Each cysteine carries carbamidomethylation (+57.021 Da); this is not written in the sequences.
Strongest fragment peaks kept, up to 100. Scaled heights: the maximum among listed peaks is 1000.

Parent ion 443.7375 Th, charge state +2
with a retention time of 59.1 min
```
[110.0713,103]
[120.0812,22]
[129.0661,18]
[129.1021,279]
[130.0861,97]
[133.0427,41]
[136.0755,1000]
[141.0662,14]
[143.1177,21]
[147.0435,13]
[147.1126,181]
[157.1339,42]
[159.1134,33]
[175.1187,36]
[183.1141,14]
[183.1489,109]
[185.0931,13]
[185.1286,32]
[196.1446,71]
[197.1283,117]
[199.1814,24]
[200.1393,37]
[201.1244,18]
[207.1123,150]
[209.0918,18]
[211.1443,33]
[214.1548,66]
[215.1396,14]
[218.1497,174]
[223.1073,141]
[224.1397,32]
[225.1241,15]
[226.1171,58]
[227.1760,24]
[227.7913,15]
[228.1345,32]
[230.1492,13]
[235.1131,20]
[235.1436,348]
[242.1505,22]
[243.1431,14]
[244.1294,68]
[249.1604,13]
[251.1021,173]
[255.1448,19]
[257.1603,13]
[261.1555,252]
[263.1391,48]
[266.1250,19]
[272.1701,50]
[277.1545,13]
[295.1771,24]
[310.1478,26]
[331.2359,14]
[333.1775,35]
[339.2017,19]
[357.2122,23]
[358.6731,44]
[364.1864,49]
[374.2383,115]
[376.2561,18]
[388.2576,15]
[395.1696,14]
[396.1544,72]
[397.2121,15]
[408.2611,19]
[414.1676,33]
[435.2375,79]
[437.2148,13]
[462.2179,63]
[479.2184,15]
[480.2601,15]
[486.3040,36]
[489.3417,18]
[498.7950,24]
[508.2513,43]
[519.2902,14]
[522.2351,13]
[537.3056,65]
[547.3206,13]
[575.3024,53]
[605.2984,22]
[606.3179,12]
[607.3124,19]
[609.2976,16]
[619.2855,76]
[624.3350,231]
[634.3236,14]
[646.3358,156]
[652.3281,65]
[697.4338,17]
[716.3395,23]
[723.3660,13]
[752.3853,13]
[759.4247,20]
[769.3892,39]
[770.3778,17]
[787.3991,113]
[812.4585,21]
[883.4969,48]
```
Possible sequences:
* VYSYLNK | secure, 99%
Modifications: none
Precursor mass error: +0.9 ppm
Matched intensity: 57%
Protein match: NPC intracellular cholesterol transporter 2 (Npc2, Q9Z0J0)
Position in protein: 106-112
Neutral mass: 885.460 Da
Fragment annotation: {"136.0755": "immonium Y", "235.1436": "a2+", "129.1021": "y1-H2O+", "261.1555": "y2+", "624.3350": "y5+", "147.1126": "y1+", "251.1021": "internal YS", "223.1073": "internal YS-CO", "374.2383": "y3+", "787.3991": "y6+", "130.0861": "y1-NH3+", "396.1544": "internal YSY-H2O", "244.1294": "y2-NH3+", "537.3056": "y4+", "364.1864": "internal SYL", "263.1391": "b2+", "769.3892": "y6-H2O+", "200.1393": "internal LN-CO", "414.1676": "internal YSY", "228.1345": "internal LN", "357.2122": "y3-NH3+", "607.3124": "y5-NH3+", "770.3778": "y6-NH3+", "243.1431": "y2-H2O+", "519.2902": "y4-H2O+", "249.1604": "internal YL-CO", "277.1545": "internal YL"}
Further peaks fit a co-eluting peptide: AYPLADAHLTKK (3+, m/z 443.25): y3+ 376.2561, y4+ 489.3417, y6+ 697.4338, y7+ 812.4585, y8+ 883.4969

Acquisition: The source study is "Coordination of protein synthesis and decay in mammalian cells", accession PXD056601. This sample is of Mus musculus origin. FASP digestion (TCEP reduction, iodoacetamide alkylation, trypsin/LysC), C18 StageTip desalting; nanoLC on 50 cm C18 column, 150 min gradient, Orbitrap Exploris 480, data-dependent HCD acquisition, label-free quantification. Enzyme: trypsin. Mass spectrometer: Orbitrap Exploris 480. Fragmentation method: HCD.